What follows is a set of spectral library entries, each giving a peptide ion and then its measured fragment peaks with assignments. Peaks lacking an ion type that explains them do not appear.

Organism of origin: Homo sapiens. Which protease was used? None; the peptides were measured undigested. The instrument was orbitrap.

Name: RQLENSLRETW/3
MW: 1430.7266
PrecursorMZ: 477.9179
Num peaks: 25
102.054 238 Imm-E
159.092 516 Imm-W
205.098 384 y1
285.167 314 b2
306.144 53 y2
370.257 171 a3
398.251 529 b3
490.768 65 b8-NH3^2
527.297 624 b4
591.289 485 y4
641.338 364 b5
700.373 83 a6
704.374 444 y5
710.358 149 b6-H2O
728.365 209 b6
791.406 425 y6
887.436 77 y7-H2O
888.426 71 y7-NH3
905.450 248 y7
1098.604 349 a9
1109.566 176 b9-NH3
1126.599 409 b9
1199.649 999 a10
1209.625 546 b10-H2O
1227.648 665 b10
Estimated confidence: 99%